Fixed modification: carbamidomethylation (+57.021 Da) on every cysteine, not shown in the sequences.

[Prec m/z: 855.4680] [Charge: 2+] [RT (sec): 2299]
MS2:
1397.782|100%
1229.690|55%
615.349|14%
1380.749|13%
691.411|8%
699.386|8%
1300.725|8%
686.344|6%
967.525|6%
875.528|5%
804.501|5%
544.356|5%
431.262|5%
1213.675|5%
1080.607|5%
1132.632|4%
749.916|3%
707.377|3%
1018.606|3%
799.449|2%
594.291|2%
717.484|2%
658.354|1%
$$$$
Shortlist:
* NPTPAPNE[Methyl]ALFLLNGK, 0.90
PTMs: methylation on E8
Elemental formula: C78H124N20O23
Mass error: +3.9 ppm
Intensity explained: 89%
Bonds covered: 11 of 15
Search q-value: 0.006
Residues whose order the peaks leave open: N1-P2, L13-K16
Peak identities:
431.262,y4
544.356,y5
691.411,y6
804.501,y7
875.528,y8
1018.606,y9
1132.632,y10
1229.690,y11
615.349,y11^2
1300.725,y12
1397.782,y13
699.386,y13^2
749.916,y14^2
1380.749,y13-NH3
594.291,int(PAPNE[Methyl]A)

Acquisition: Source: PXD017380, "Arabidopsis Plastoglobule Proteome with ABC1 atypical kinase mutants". Organism of origin: Arabidopsis thaliana. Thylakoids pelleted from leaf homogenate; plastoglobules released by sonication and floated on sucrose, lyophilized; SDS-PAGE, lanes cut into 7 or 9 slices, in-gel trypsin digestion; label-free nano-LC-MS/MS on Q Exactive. Experimental condition: strain: Col-0; time: 2.5 weeks growth; medium: soil, 16 hour photoperiod. The protein sample was treated with trypsin for digestion. The mass spectrometer used for acquisition was Q Exactive.